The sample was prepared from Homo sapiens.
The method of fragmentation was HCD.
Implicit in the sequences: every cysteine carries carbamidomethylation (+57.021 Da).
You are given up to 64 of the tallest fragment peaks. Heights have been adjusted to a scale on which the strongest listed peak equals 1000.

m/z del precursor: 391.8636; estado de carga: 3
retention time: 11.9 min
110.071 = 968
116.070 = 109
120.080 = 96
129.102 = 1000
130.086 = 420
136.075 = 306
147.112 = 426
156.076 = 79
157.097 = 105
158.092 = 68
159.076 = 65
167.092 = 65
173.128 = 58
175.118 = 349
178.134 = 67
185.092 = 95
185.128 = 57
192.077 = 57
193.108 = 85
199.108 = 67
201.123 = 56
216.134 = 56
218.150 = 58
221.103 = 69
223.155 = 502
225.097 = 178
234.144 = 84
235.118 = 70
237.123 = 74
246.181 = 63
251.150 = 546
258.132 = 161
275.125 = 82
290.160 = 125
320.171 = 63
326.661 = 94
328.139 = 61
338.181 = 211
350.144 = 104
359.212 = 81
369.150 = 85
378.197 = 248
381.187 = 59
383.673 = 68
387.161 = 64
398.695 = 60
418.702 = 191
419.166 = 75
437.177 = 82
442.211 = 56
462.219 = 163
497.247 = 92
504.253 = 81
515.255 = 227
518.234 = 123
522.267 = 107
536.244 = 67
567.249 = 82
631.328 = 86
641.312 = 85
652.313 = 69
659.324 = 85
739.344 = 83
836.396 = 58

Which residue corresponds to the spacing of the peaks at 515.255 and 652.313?
Observed 137.058, residue mass 137.059, matched to histidine (H).

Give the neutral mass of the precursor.
Multiplying (m/z − 1.00728) by 3 gives a neutral mass of 1172.569 Da.

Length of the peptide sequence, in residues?
A total of 11 residues.

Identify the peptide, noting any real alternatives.
HLSPSHHSGSK
Assignment confidence: confident, 99%
Other possibilities: none found

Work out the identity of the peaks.
y(1)-H2O (129.102) | imm H (110.071) | b(2) (251.150) | a(2) (223.155) | y(1) (147.112) | y(1)-NH3 (130.086) | y(4) (378.197) | y(5) (515.255) | b(3) (338.181) | y(8)^2+ (418.702) | int. SH (225.097) | y(9)^2+ (462.219) | y(5)^2+ (258.132) | b(5) (522.267) | int. SP-CO (157.097) | int. SP (185.092) | y(6)^2+ (326.661) | y(5)-H2O (497.247) | a(6) (631.328) | int. HSGS (369.150) | b(6) (659.324) | b(6)-H2O (641.312) | y(2) (234.144) | y(7) (739.344) | int. HH (275.125) | b(5)-H2O (504.253) | y(6) (652.313) | b(3)-H2O (320.171) | b(7)^2+ (398.695) | int. LS-CO (173.128) | y(8) (836.396) | int. LS (201.123) | b(8)^2+ (442.211) | y(2)-H2O (216.134)

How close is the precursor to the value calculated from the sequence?
theoretical_mz=391.8635; error=+0.3 ppm.

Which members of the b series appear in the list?
b2, b3, b5, b6, b7 and b8.